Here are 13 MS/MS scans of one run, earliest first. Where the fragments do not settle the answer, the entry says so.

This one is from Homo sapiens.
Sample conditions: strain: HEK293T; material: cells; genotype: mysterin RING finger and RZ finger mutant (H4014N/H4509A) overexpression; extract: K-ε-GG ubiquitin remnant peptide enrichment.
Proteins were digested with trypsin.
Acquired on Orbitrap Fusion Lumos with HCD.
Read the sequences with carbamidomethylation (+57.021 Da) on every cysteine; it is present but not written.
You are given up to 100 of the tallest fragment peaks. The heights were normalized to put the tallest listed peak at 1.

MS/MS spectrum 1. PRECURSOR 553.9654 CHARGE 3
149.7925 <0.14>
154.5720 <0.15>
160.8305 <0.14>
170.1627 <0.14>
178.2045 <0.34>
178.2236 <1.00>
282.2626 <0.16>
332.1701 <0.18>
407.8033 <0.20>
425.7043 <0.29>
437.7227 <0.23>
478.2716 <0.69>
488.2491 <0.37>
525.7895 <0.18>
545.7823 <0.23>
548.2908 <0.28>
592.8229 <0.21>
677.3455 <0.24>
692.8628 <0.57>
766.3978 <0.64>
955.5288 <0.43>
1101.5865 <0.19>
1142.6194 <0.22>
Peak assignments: {"y7++": 478.27, "y4": 488.25, "precursor-NH3+++": 548.29, "y9++": 592.82, "y11++": 692.86, "y12++": 766.40, "y7": 955.53}
Possible peptides:
1. KFAETQPK[GG]KDTPR (0.65)
2. KFAETQPKK[GG]DTPR (0.20)
These differ only in where the modification sits.

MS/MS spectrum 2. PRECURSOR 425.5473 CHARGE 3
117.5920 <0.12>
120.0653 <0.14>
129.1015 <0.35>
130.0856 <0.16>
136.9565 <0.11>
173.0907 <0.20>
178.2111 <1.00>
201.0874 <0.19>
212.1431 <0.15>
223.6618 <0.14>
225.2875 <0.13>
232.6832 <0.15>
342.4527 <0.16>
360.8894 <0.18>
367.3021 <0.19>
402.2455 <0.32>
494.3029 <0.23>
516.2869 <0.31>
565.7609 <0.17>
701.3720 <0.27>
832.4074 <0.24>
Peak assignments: {"a2": 173.09, "b2": 201.09, "y3": 402.25, "y4": 516.29, "y6": 701.37, "y7": 832.41}
Possible peptides:
1. AEK[GG]MGQNLNR (0.99)

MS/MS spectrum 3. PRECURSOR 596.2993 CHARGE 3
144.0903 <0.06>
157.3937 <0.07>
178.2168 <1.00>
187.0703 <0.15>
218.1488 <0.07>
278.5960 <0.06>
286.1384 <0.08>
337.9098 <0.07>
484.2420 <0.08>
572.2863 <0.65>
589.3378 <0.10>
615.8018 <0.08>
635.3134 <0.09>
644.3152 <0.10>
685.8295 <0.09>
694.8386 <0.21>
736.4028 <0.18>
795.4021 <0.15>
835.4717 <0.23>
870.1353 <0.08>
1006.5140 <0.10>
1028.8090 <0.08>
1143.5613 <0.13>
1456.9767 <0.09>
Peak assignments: {"b2": 187.07, "y2": 218.15, "b3": 286.14, "y9++": 572.29, "y10++": 615.80, "y11-H2O++": 635.31, "b7": 644.32, "y12-H2O++": 685.83, "y12++": 694.84, "y9": 1143.56}
Possible peptides:
1. EGVLTGSPEQK[GG]EEAAK (0.80)
2. EGVLTGSPEQKEEAAK[GG] (0.05)
These differ only in where the modification sits.

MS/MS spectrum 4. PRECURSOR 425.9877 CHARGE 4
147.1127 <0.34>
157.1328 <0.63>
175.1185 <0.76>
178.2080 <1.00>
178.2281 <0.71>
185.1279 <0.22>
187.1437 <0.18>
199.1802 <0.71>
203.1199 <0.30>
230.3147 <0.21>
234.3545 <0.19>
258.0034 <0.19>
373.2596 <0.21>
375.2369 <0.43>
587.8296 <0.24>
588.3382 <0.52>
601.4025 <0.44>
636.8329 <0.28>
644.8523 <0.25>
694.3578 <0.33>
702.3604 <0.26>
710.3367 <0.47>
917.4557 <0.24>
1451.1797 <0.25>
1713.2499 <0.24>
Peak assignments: {"a2": 157.13, "y1": 175.12, "b2": 185.13, "y3": 373.26, "y9++": 587.83, "y5": 588.34, "y10++": 644.85, "y11++": 702.36}
Possible peptides:
1. ALLDNTK[GG]DKNTVVR (0.50)
2. ALLDNTKDK[GG]NTVVR (0.45)
These differ only in where the modification sits.

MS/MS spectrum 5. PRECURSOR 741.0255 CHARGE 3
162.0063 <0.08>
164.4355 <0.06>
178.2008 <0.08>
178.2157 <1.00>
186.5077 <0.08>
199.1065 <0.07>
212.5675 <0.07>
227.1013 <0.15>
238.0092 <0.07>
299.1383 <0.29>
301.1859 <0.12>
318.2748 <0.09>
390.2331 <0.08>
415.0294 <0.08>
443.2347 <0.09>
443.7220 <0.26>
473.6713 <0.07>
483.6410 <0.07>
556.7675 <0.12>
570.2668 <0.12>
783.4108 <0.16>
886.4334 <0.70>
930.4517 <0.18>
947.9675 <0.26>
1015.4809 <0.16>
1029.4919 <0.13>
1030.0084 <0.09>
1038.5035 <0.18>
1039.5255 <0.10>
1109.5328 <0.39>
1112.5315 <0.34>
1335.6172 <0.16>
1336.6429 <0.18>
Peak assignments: {"internal-PE-CO": 199.11, "internal-PE": 227.10, "a2": 299.14, "y3": 301.19, "y8++": 443.72, "y10++": 556.77, "b4": 570.27, "y8": 886.43, "y16++": 947.97, "y9": 1015.48, "y17++": 1029.49, "b7": 1038.50, "b8": 1109.53, "y10": 1112.53, "b10": 1335.62}
Possible peptides:
1. YYSRPK[GG]EAPEPMELDGPK (0.90)

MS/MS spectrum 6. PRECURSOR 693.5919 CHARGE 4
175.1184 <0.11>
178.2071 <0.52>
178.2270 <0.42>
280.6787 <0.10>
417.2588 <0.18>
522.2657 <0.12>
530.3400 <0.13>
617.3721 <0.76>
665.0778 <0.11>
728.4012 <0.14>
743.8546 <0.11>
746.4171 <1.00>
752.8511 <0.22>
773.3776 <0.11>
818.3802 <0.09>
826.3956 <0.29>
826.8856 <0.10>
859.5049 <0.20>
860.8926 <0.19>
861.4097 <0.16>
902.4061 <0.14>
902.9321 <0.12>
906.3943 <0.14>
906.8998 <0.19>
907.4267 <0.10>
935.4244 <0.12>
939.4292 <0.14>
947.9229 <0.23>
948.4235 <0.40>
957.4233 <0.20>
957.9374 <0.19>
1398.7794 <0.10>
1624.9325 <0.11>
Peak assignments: {"y1": 175.12, "y2": 417.26, "b5": 522.27, "y3": 530.34, "y4": 617.37, "y5-H2O": 728.40, "b15-H2O++": 743.85, "y5": 746.42, "b15++": 752.85, "b16++": 826.40, "y6": 859.50, "b17++": 906.39, "b17++ isotope": 906.90, "b18-H2O++": 947.92, "b18-H2O++ isotope": 948.42}
Possible peptides:
1. EAIHALSSSEDGGHIFCTLESLK[GG]R (0.90)

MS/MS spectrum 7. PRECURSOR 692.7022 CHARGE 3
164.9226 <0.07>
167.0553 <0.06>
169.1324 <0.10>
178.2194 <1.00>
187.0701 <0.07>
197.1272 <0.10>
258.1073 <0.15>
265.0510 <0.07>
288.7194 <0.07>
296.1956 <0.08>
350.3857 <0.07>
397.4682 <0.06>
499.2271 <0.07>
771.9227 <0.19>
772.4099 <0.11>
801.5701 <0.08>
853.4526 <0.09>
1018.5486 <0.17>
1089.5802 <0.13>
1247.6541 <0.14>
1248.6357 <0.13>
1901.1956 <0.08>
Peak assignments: {"b2": 187.07, "b3": 258.11, "internal-PVV": 296.20, "y14++": 771.92, "y15++": 853.45, "y8": 1018.55, "y9": 1089.58, "y11": 1247.65}
Possible peptides:
1. ADALYPVVSAASICAK[GG]VAR (0.90)

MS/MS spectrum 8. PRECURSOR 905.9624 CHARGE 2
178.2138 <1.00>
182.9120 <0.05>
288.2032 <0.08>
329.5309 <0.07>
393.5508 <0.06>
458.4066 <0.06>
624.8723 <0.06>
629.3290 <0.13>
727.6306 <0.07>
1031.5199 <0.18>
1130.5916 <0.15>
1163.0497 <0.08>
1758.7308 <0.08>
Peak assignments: {"y2": 288.20, "y5": 629.33, "y9": 1031.52, "y10": 1130.59}
Possible peptides:
1. GSFFK[GG]VTMAVPEDLR (0.90)

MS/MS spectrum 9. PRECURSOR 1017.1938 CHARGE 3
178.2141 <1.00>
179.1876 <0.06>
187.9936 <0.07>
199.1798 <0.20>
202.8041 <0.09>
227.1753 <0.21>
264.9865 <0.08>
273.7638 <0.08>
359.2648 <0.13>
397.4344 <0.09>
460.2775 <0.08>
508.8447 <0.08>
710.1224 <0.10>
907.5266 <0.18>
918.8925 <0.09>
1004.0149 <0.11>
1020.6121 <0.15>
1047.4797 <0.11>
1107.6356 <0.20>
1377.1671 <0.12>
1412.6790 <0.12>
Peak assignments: {"a2": 199.18, "b2": 227.18, "y3": 359.26, "y8": 907.53, "y17-NH3++": 1004.01, "y9": 1020.61, "y10": 1107.64}
Possible peptides:
1. LLAGEEDALNQTSEQTK[GG]SLSSNFILVK (0.60)

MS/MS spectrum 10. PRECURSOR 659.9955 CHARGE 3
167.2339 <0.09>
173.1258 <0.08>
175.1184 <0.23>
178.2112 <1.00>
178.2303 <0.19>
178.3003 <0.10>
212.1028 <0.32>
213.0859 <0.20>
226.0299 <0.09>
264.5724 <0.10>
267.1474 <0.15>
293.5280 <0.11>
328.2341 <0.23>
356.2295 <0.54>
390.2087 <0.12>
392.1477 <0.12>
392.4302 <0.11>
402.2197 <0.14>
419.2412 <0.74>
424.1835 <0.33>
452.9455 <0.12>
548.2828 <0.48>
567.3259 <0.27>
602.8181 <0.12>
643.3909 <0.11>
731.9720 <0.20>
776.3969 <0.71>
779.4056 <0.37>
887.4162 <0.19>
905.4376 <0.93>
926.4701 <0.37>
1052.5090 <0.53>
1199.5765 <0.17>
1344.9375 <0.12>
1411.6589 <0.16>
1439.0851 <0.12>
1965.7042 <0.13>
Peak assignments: {"y1": 175.12, "internal-PN": 212.10, "internal-PD": 213.09, "a2": 328.23, "b2": 356.23, "b6++": 390.21, "internal-FED": 392.15, "y3": 419.24, "internal-PNPD": 424.18, "y4": 548.28, "b4": 567.33, "y6": 776.40, "b6": 779.41, "y7": 905.44, "b7": 926.47, "y8": 1052.51, "y9": 1199.58, "y11": 1411.66}
Possible peptides:
1. K[GG]IPNPDFFEDLEPFR (0.99)

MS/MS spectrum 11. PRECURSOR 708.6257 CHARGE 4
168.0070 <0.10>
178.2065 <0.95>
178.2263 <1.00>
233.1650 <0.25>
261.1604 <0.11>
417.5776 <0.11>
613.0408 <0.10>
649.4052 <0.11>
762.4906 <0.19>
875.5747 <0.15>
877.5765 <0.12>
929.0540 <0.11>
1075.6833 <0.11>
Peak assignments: {"a2": 233.17, "b2": 261.16, "y5": 649.41, "y6": 762.49, "y7": 875.57, "y9": 1075.68}
Possible peptides:
1. LFDSICNNKWFTETSIILFLNKK (0.60)

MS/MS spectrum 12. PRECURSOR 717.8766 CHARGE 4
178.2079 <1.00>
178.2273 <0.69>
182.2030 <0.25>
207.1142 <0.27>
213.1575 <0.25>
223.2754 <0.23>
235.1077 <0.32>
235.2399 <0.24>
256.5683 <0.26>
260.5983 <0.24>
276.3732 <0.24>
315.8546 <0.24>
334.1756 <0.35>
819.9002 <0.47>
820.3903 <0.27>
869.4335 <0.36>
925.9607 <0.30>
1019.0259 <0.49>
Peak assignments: {"a2": 207.11, "b2": 235.11, "b3": 334.18, "y14++": 819.90, "y15++": 869.43, "y17++": 1019.03}
Possible peptides:
1. YAVVLNATWLVNSAAHLFGYRPYDK (0.60)

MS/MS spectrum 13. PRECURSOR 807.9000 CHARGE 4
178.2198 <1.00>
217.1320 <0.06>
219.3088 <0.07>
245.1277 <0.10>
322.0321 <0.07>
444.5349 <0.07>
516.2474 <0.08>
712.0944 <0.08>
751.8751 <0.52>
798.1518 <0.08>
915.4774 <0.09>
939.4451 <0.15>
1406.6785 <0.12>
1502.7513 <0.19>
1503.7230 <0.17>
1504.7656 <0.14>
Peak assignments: {"b13++": 751.88, "b13": 1502.75}
Possible peptides:
1. DLTKM[Oxidation]GM[Oxidation]IQLQNPSHPTGLLCK[GG]ANQMR (0.55)